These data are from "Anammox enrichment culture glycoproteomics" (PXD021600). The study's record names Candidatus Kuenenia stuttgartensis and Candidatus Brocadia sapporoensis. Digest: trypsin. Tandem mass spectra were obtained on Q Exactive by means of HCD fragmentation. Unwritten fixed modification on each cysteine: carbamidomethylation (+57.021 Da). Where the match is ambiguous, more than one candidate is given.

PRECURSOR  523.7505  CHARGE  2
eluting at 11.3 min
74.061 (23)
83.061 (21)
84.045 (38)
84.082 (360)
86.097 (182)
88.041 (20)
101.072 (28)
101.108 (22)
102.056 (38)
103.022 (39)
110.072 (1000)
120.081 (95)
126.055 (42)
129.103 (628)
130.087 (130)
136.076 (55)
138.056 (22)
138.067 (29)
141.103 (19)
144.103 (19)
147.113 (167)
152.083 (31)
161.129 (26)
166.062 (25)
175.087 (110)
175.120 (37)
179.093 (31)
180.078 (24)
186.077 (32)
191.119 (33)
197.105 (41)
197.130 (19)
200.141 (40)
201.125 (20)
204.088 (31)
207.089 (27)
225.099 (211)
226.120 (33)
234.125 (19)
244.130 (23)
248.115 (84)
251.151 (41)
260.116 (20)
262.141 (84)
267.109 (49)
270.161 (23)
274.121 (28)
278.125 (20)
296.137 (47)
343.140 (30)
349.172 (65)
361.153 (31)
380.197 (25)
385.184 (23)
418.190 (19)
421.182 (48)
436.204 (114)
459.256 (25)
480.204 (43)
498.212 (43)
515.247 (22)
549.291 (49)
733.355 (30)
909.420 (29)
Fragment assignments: 147.113: y1 | 262.141: y2 | 349.172: y3 | 436.204: y4 | 549.291: y5 | 225.099: b2 | 296.137: b3 | 498.212: b4 | 129.103: y1-H2O | 130.087: y1-NH3 | 244.130: y2-H2O | 418.190: y4-H2O | 733.355: y6-H2O | 207.089: b2-H2O | 278.125: b3-H2O | 480.204: b4-H2O | 197.105: a2 | 201.125: internal IS | 274.121: internal AW[Oxidation] | 343.140: internal SAW[Oxidation]-H2O | 361.153: internal SAW[Oxidation] | 84.082: imm K-NH3 | 86.097: imm L/I | 88.041: imm D | 101.108: imm K | 110.072: imm H
Rank 1: HSAW[Oxidation]ISSDK, 0.90
Mods: oxidation on W4
Calculated mass: 1045.4829 Da
Precursor error: +3.4 ppm
Intensity explained: 72%
Bond coverage: 7 of 8
Source protein: Nitrite oxidoreductase subunit A (narG, Q1PZD8)
Position in protein: 1020-1028
Taxon: Kuenenia stuttgartiensis
Neutral mass: 1045.486 Da
Residues the ladder does not order: H1-S2